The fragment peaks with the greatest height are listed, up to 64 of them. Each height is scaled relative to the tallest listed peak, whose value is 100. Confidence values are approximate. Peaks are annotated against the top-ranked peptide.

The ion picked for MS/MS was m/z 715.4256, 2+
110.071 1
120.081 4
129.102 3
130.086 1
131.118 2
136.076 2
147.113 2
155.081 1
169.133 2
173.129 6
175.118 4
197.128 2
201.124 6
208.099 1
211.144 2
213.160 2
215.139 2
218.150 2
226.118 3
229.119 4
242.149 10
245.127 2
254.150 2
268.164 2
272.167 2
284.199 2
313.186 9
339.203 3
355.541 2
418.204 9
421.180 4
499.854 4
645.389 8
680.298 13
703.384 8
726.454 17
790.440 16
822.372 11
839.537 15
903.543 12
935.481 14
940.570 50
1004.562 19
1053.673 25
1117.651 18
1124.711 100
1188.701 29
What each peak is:
175.118	y1 +R
790.440	y6
903.543	y7 +L
1004.562	y8 +T
1117.651	y9 +L
1188.701	y10 +A
242.149	b2 +LQ
313.186	b3 +A
726.454	y6-CH4SO
839.537	y7-CH4SO
Matches:
  LQALTLLM[+15.9949]ELLR | 99%
Molecular formula: C64H116N16O18S
Theoretical neutral mass: 1428.8374 Da
Precursor mass error: -0.5 ppm
Intensity explained: 32%
Precursor neutral mass: 1428.837 Da
Stretches of unproven order: L1-Q2, L7-L11

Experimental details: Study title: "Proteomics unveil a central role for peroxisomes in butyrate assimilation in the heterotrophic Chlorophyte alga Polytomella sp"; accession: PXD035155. This sample is of Polytomella sp. SAG 198.80 origin. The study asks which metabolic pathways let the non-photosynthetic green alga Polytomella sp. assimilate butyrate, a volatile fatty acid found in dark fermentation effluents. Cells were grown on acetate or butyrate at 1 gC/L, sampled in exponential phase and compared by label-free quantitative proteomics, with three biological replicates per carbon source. Experimental condition: strain: SAG 198.80; material: cells; medium: HBP medium with butyrate (1 gC/L); time: exponential growth phase. Proteolytic enzyme: trypsin. Measurements were performed with Q Exactive HF as the instrument.